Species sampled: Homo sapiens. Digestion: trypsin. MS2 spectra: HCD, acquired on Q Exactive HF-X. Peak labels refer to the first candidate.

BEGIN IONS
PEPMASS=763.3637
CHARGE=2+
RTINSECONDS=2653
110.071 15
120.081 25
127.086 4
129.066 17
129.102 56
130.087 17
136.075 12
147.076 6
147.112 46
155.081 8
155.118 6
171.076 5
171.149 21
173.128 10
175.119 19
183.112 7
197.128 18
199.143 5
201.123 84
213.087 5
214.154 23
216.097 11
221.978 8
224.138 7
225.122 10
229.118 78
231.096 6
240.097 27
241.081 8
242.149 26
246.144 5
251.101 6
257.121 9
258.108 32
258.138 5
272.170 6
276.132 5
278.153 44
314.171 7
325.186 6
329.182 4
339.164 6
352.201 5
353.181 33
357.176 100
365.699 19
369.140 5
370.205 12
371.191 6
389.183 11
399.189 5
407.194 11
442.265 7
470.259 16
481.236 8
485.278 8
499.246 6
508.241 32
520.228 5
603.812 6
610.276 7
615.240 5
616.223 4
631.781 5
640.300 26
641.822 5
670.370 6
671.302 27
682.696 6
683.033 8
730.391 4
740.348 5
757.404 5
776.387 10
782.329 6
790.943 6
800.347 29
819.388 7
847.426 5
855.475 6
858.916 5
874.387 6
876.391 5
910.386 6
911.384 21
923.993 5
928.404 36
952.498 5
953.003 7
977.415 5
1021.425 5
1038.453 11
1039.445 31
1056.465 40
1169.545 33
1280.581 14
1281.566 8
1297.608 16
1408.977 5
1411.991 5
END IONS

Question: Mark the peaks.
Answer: y1-H2O (129.102); y1-NH3 (130.087); immonium Y (136.075); y1 (147.112); a2 (201.123); int TE-H2O (213.087); int QL-CO (214.154); b2 (229.118); int TE (231.096); int EQ-H2O (240.097); int QL (242.149); int QQ (257.121); int EQ (258.108); y2 (278.153); a3 (329.182); b3-H2O (339.164); int EQL-H2O (353.181); b3 (357.176); int QLQ (370.205); int EQL (371.191); y3-H2O (389.183); y3 (407.194); a4 (442.265); b4 (470.259); int EQLQ (499.246); y4 (508.241); y10-H2O²⁺ (640.300); y5 (671.302); y6-H2O (782.329); y6 (800.347); y7-H2O (910.386); y7-NH3 (911.384); y7 (928.404); y8-H2O (1038.453); y8-NH3 (1039.445); y8 (1056.465); y9 (1169.545); y10-NH3 (1280.581); y10 (1297.608)

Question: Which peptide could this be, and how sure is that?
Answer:
1. VEQLQQEYTEMK (prob. 99%)

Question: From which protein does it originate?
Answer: E3 ubiquitin/ISG15 ligase TRIM25 (TRIM25, Q14258), residues 238 to 249.

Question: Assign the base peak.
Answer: m/z 357.176 is identified as b3, representing the first 3 residues (VEQ), charge 1+.

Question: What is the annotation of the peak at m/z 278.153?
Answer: m/z 278.153: y2, the last 2 residues (MK), charge 1+.

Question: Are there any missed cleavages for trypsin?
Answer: Missed sites: 0.